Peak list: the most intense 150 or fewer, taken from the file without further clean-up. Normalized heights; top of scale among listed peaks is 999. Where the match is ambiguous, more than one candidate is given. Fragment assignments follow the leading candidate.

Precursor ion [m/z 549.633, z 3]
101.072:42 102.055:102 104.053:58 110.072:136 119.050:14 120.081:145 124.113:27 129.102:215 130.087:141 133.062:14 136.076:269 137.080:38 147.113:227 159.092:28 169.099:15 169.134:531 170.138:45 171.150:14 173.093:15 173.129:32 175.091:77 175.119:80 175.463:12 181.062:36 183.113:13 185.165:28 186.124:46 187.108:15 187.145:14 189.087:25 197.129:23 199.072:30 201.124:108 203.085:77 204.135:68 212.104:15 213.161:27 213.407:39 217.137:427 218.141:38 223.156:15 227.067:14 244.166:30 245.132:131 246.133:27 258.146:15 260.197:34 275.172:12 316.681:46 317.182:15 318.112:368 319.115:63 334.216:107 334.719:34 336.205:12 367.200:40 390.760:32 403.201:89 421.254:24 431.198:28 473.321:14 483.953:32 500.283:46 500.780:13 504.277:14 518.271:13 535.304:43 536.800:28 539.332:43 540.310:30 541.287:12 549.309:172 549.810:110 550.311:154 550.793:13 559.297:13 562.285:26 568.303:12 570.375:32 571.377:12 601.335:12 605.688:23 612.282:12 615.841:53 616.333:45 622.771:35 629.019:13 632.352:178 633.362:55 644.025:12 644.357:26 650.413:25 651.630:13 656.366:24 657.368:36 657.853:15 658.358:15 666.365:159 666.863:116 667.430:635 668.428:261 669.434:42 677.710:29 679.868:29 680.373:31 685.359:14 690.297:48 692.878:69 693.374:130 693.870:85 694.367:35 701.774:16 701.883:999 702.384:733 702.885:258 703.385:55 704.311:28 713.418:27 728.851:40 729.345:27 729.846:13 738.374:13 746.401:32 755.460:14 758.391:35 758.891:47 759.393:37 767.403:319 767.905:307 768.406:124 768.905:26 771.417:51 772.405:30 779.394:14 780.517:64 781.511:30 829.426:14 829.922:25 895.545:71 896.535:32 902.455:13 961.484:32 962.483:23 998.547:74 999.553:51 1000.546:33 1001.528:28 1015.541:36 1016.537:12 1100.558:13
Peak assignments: 175.12 is y1 +R, 421.25 is y3 +FV, 535.30 is y4 +N, 632.35 is y5 +P, 316.68 is y5++, 746.40 is y6 +N, 961.48 is y8 +NT, 559.30 is y9++ +R, 615.84 is y10++ +L, 666.37 is y11++ +T, 701.88 is y12++ +A, 767.40 is y13++ +M, 245.13 is b2 +LM, 1015.54 is b9, 518.27 is y4-NH3, 829.43 is y7-H2O, 1100.56 is y9-NH3, 657.85 is y11-NH3++, 692.88 is y12-H2O++, 693.37 is y12-NH3++, 758.39 is y13-H2O++, 758.89 is y13-NH3++, 217.14 is a2, 104.05 is M immonium, 120.08 is F immonium, 218.14 is a2 iso1, 246.13 is b2 iso1, 317.18 is y5++ iso1, 633.36 is y5 iso1, 658.36 is y11-NH3++ iso1, 666.86 is y11++ iso1, 693.87 is y12-NH3++ iso1, 694.37 is y12-NH3++ iso2, 702.38 is y12++ iso1, 702.89 is y12++ iso2, 703.39 is y12++ iso3, 759.39 is y13-NH3++ iso1, 767.91 is y13++ iso1, 768.41 is y13++ iso2, 768.91 is y13++ iso3, 962.48 is y8 iso1, 1016.54 is b9 iso1
Best match: LMATLRNTNPNFVR (confidence 99%)
Elemental formula: C71H119N23O20S | Share of listed intensity explained: 45% | Bonds covered: 11 of 13 | Observed mass: 1645.877 Da

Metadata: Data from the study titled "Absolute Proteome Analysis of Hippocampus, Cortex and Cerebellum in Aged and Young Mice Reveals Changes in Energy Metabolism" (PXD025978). Sample origin: Mus musculus. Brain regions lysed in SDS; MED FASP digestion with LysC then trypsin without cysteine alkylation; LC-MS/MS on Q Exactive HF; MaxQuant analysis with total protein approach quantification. The proteins were cleaved with trypsin. Fragmentation: HCD; instrument: Q Exactive HF.